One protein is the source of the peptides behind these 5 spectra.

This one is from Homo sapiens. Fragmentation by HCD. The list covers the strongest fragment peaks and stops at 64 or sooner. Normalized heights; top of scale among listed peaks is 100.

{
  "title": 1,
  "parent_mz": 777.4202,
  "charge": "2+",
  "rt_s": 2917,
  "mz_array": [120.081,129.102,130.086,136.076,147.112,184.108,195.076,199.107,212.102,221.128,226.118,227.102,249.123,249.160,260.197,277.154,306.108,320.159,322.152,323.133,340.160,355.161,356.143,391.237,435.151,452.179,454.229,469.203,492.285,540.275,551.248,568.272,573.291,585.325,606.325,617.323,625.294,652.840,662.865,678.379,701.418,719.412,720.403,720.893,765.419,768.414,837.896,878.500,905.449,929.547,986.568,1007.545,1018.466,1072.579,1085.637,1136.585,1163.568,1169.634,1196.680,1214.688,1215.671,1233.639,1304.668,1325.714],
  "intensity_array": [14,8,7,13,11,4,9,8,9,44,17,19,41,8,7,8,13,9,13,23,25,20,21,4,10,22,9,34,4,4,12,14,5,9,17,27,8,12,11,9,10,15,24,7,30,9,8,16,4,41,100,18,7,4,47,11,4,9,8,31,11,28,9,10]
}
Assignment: NPQEVGPLLNTMIK (firm, 99%)
Identified fragments: 129.102: y1-H2O, 130.086: y1-NH3, 147.112: y1, 184.108: a2, 195.076: b2-NH3, 212.102: b2, 226.118: internal PQ, 260.197: y2, 322.152: b3-H2O, 323.133: b3-NH3, 340.160: b3, 355.161: internal PQE, 391.237: y3, 452.179: b4-NH3, 454.229: internal PQEV, 469.203: b4, 492.285: y4, 540.275: a5, 551.248: b5-NH3, 568.272: b5, 606.325: y5, 625.294: b6, 662.865: y12-H2O 2+, 719.412: y6, 720.403: y13 2+, 768.414: precursor-H2O 2+, 929.547: y8, 986.568: y9, 1085.637: y10, 1196.680: y11-H2O, 1214.688: y11, 1325.714: y12-NH3

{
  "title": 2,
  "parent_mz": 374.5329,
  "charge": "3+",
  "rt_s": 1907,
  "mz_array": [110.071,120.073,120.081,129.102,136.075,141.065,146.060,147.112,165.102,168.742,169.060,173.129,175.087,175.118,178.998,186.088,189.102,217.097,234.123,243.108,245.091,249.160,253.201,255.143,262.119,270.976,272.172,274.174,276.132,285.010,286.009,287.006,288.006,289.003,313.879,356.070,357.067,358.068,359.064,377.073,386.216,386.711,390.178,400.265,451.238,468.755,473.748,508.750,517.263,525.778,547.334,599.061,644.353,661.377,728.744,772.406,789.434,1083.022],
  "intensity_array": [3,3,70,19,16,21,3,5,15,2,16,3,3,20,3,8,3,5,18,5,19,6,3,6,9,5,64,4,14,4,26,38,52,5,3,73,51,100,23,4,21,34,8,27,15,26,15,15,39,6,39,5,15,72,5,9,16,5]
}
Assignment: ANFQNFKPR (firm, 99%)
Identified fragments: 120.081: immonium F, 169.060: b2-NH3, 175.118: y1, 186.088: b2, 234.123: internal NF-CO, 243.108: internal QN, 255.143: y2-NH3, 262.119: internal NF, 272.172: y2, 274.174: y4 2+, 276.132: internal FQ, 386.711: y6-NH3 2+, 390.178: internal NFQ, 400.265: y3, 468.755: y7 2+, 517.263: y8-NH3 2+, 525.778: y8 2+, 547.334: y4, 644.353: y5-NH3, 661.377: y5, 772.406: y6-NH3, 789.434: y6

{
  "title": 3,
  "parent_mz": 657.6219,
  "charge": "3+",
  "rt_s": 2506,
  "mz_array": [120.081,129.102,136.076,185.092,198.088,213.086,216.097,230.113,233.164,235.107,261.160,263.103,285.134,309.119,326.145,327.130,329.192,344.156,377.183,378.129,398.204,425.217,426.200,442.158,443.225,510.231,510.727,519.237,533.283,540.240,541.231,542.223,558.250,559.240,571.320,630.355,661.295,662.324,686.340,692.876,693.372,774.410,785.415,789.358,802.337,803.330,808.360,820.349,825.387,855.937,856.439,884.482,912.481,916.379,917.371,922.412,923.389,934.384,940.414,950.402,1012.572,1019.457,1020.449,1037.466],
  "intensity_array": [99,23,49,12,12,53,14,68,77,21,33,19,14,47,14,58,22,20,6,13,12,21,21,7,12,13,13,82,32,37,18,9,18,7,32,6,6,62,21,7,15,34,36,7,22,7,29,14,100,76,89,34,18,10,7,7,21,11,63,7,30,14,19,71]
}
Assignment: QSQVDFDNPDYERFPN (firm, 99%)
Identified fragments: 120.081: immonium F, 136.076: immonium Y, 198.088: b2-H2O, 213.086: y2-NH3, 216.097: b2, 230.113: y2, 235.107: internal DF-CO, 263.103: internal DF, 326.145: b3-H2O, 327.130: b3-NH3, 344.156: b3, 377.183: y3, 378.129: internal DFD, 425.217: b4-H2O, 426.200: b4-NH3, 442.158: internal DNPD, 443.225: b4, 510.231: y8-H2O 2+, 510.727: y8-NH3 2+, 519.237: y8 2+, 533.283: y4, 540.240: b5-H2O, 558.250: b5, 661.295: internal PDYER, 662.324: y5, 802.337: b7-H2O, 808.360: y6-NH3, 820.349: b7, 825.387: y6, 916.379: b8-H2O, 917.371: b8-NH3, 922.412: y7-H2O, 923.389: y7-NH3, 934.384: b8, 940.414: y7, 1019.457: y8-H2O, 1020.449: y8-NH3, 1037.466: y8

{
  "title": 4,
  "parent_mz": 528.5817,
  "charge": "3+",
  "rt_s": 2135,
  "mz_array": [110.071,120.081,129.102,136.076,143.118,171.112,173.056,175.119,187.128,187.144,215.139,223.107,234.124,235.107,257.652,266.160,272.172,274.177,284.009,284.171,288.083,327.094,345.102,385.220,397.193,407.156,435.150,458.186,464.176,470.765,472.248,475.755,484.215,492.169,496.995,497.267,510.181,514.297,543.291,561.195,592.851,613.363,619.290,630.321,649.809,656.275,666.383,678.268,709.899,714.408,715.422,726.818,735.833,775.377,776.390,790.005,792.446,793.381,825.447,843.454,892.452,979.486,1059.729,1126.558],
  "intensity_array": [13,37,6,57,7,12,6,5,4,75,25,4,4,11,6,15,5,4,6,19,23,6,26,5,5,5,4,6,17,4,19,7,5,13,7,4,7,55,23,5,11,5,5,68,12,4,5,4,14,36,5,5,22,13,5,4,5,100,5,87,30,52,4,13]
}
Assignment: IGN[Deamidated]GDFSVYSASTHK (firm, 99%)
Identified fragments: 110.071: immonium H, 120.081: immonium F, 129.102: y1-H2O, 136.076: immonium Y, 143.118: a2, 171.112: b2, 173.056: internal GN[Deamidated], 235.107: internal FS, 266.160: y2-H2O, 284.171: y2, 288.083: internal N[Deamidated]GD, 345.102: internal GN[Deamidated]GD, 385.220: y3, 397.193: y7 2+, 407.156: internal GDFS, 435.150: internal N[Deamidated]GDF, 458.186: b5, 472.248: y4, 543.291: y5, 630.321: y6, 649.809: y12 2+, 726.818: y14-H2O 2+, 735.833: y14 2+, 775.377: y7-H2O, 793.381: y7, 892.452: y8, 979.486: y9, 1126.558: y10

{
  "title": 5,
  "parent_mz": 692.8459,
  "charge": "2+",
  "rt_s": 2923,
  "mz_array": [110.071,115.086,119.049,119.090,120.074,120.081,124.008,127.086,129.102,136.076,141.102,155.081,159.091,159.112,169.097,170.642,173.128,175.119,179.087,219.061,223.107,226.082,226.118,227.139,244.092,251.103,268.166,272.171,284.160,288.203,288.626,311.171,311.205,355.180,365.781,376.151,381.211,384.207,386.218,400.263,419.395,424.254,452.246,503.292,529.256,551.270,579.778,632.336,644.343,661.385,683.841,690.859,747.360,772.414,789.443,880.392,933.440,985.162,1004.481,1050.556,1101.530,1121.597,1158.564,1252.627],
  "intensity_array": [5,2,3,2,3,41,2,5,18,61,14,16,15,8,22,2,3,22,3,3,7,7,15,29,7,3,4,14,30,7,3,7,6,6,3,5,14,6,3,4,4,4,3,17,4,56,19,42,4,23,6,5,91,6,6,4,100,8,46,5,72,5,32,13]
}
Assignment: [Acetyl]-ALGPAWDESQLR (firm, 99%)
Identified fragments: 127.086: internal GP-CO, 141.102: internal PA-CO, 155.081: internal GP, 159.091: immonium W, 169.097: internal PA, 175.119: y1, 226.118: internal GPA, 227.139: b2, 268.166: internal LGP, 284.160: b3, 288.203: y2, 381.211: b4, 424.254: a5, 452.246: b5, 503.292: y4, 551.270: y9 2+, 579.778: y10 2+, 632.336: y5, 683.841: precursor-H2O 2+, 747.360: y6, 933.440: y7, 1004.481: y8, 1101.530: y9

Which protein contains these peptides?
Hypoxia-inducible factor 1-alpha inhibitor (HIF1AN, Q9NWT6).

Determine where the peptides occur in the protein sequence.
ALGPAWDESQLR (22-33), IGNGDFSVYSASTHK (85-99), ANFQNFKPR (109-117), QSQVDFDNPDYERFPN (239-254), NPQEVGPLLNTMIK (332-345).

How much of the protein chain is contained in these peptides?
Covered residues: 66/349 (19%).